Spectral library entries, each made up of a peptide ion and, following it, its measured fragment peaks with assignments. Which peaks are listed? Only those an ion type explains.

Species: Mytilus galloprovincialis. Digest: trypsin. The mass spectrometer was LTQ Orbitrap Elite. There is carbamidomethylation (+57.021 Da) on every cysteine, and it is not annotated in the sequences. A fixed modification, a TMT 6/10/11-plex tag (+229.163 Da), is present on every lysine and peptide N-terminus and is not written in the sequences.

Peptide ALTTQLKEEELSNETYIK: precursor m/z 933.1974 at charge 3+
1325.703 [12.3] (y9+)
1083.580 [17.2] (y7+)
996.553 [12.5] (y6+)
857.526 [15.9] (b6+)
753.469 [22.4] (y4+)
744.450 [24.6] (b5+)
652.420 [16.9] (y3+)
616.386 [12.5] (b4+)
515.337 [21.4] (b3+)
489.359 [19.5] (y2+)
414.290 [22.6] (b2+)
376.275 [46.1] (y1+)
301.207 [36.1] (b1+)
273.212 [10.3] (a1+)
230.170 [100.0] (intact tag)
Match confidence: 0.99

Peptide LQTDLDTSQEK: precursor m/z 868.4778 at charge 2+
1265.646 [30.3] (y9+)
1016.542 [19.6] (b7+)
915.500 [45.5] (b6+)
821.460 [29.2] (y5+)
720.412 [16.8] (y4+)
687.388 [38.4] (b4+)
471.313 [28.5] (b2+)
376.276 [19.4] (y1+)
343.256 [17.2] (b1+)
315.260 [24.3] (a1+)
230.170 [100.0] (intact tag)
Match confidence: 0.99